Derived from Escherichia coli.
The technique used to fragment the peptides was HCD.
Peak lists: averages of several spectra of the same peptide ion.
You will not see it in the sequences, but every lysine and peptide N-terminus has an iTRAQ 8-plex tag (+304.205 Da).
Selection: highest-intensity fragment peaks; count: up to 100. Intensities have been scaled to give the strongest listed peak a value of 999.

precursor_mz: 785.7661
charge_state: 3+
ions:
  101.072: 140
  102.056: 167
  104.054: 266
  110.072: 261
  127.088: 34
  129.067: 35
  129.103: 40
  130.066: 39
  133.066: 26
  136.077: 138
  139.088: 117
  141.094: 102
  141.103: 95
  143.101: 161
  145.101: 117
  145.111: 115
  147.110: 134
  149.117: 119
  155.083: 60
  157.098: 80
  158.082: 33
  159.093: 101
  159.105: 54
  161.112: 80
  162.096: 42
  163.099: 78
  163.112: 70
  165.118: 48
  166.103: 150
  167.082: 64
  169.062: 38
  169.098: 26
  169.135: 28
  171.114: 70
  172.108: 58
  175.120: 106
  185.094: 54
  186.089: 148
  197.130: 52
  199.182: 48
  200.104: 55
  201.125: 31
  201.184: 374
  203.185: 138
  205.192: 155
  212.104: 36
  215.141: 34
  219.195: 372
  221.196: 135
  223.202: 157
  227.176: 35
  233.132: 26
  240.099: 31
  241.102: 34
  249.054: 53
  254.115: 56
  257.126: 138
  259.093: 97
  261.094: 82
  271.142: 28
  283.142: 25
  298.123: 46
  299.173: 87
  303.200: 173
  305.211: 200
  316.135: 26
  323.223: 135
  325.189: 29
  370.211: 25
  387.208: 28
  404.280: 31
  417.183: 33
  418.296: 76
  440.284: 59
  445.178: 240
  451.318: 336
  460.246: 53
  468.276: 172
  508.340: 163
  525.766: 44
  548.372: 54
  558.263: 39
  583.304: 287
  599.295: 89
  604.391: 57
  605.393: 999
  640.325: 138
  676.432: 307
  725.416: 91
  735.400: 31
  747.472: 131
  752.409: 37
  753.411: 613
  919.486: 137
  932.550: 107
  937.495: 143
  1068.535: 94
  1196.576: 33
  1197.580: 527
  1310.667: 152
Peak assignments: 451.318 [y1 +K] | 508.340 [y2 +G] | 605.393 [y3 +P] | 303.200 [y3++] | 676.432 [y4 +A] | 747.472 [y5 +A] | 932.550 [y7 +GQ] | 468.276 [b1 +Y] | 583.304 [b2 +N(deam)] | 640.325 [b3 +G] | 753.411 [b4 +L] | 937.495 [b6 +PS] | 1068.535 [b7 +M] | 1197.580 [b8 +E] | 1310.667 [b9 +I] | 735.400 [b4-H2O] | 919.486 [b6-H2O] | 440.284 [a1] | 725.416 [a4] | 127.088 [PG-CO internal] | 141.103 [AP-CO internal] | 155.083 [PG internal] | 157.098 [PS-CO internal] | 167.082 [PS-H2O internal] | 169.098 [AP internal] | 171.114 [GL internal] | 172.108 [QA-CO internal] | 185.094 [PS internal] | 186.089 [GQ internal] | 199.182 [IL-CO internal] | 200.104 [QA internal] | 227.176 [IL internal] | 257.126 [GQA internal] | 261.094 [ME internal] | 271.142 [QAA internal] | 298.123 [PSM-H2O internal] | 299.173 [LGQ internal] | 316.135 [PSM internal] | 370.211 [LGQA internal] | 445.178 [PSME internal] | 558.263 [PSMEI internal] | 101.072 [Q immonium] | 102.056 [E immonium] | 104.054 [M immonium] | 136.077 [Y immonium] | 305.211 [whole tag]
Leading candidate: YN(deam)GLPSMEILGQAAPGK, almost certain, 99%
Modifications: deamidation on N2
Molecular formula: C91[13C]14H171N25[15N]2O31S
Share of listed intensity explained: 61%
Bond coverage: 14 of 16
Source protein: Multidrug efflux pump subunit AcrB (acrB, P31224)
Location: 819-835
Protein's organism: Escherichia coli
Residues whose order the peaks leave open: P5-S6, G11-Q12